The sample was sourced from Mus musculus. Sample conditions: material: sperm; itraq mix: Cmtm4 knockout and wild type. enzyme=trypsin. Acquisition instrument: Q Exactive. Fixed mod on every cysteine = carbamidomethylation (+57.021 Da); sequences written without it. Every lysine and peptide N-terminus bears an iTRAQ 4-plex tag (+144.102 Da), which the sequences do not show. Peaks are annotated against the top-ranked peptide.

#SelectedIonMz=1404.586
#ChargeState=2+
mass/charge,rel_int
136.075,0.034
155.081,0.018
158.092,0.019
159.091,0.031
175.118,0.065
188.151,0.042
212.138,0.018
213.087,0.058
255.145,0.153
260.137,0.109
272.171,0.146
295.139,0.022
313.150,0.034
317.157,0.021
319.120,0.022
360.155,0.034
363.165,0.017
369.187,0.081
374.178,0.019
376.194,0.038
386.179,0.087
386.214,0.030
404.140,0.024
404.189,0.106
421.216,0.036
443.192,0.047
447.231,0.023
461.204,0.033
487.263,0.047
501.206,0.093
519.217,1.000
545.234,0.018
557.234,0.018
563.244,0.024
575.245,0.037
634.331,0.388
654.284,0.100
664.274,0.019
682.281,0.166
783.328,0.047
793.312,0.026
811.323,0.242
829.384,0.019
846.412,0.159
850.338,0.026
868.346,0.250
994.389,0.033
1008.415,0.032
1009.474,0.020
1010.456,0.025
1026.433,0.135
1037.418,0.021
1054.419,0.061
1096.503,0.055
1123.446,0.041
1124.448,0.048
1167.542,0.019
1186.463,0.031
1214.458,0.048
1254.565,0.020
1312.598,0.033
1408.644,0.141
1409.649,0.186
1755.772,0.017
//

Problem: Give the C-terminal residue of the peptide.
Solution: Arginine (R)

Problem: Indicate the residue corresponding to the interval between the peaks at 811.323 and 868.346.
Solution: The spacing of 57.023 matches glycine (G), whose residue mass is 57.021.

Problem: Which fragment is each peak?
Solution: y1 175.118, y2 272.171, y3 386.214, y4 487.263, y5 634.331, y7 846.412, y8 1009.474, y9 1096.503, y10 1167.542, y11 1254.565, y13 1408.644, b1 260.137, b2 317.157, b3 404.189, b4 519.217, b5 682.281, b6 811.323, b7 868.346, b8 1054.419, b9 1214.458, y1-NH3 158.092, y2-NH3 255.145, y3-NH3 369.187, y7-NH3 829.384, b3-H2O 386.179, b4-H2O 501.206, b5-H2O 664.274, b6-H2O 793.312, b7-H2O 850.338, a3 376.194, a5 654.284, a6 783.328, a8 1026.433, a9 1186.463, internal PG 155.081, internal PD 213.087, internal TNP-H2O 295.139, internal TNP 313.150, internal PDF 360.155, internal FTN 363.165, internal GWC 404.140, internal PDFT 461.204, internal PGSASY 563.244, internal PDFTN 575.245, imm. Y 136.075, imm. W 159.091, y13 M+1 1409.649

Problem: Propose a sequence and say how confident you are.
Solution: DGSDYEGWCWPGSASYPDFTNPR
Estimated confidence: firm, 99%

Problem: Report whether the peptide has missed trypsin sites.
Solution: Zero.

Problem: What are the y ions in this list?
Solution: y1, y2, y3, y4, y5, y7, y8, y9, y10, y11 and y13.

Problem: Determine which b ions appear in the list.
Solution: b1, b2, b3, b4, b5, b6, b7, b8 and b9.